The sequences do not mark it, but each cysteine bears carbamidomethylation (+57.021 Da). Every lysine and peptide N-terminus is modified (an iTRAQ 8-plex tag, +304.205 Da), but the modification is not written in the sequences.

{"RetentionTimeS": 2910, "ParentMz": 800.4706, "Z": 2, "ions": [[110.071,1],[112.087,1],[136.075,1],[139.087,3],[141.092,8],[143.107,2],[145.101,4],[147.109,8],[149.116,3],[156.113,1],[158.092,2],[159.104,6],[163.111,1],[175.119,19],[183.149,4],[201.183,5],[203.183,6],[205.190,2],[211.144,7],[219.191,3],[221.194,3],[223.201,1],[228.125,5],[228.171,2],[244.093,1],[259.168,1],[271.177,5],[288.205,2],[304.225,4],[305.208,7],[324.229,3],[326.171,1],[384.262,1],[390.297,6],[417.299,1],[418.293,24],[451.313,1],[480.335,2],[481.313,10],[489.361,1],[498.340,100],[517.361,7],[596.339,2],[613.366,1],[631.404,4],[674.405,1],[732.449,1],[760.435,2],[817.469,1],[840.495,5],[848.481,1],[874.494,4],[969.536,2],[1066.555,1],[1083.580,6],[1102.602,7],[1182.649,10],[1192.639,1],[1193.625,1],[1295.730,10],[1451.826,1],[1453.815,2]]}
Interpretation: IVNEGGIDPLLR (confident)
Modifications: only the fixed ones; Elemental formula: C64[13C]7H122N19[15N]O21; Monoisotopic mass: 1598.9299 Da; Mass error: -2.0 ppm; Share of listed intensity explained: 70%; Backbone bonds with an ion: 10 of 11; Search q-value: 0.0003; Neutral mass: 1598.927 Da
Identified fragments:
498.340  y4
418.293  b1
175.119  y1
1182.649  y11
481.313  y4-NH3
1102.602  b8
211.144  internal-PL
517.361  b2
390.297  a1
1083.580  y10
271.177  y2-NH3
840.495  y8
874.494  b6
183.149  internal-PL-CO
631.404  b3
324.229  internal-PLL
158.092  y1-NH3
288.205  y2
969.536  y9
596.339  y5-NH3
1066.555  y10-NH3
384.262  y3-NH3
244.093  internal-NE
112.087  R-NH3 immonium
613.366  y5
817.469  b5
326.171  internal-IDP

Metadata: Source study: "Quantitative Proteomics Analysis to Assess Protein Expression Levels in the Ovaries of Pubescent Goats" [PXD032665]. The sample under study is from Capra hircus. Peptides were produced with trypsin as the protease. Instrument: Q Exactive HF.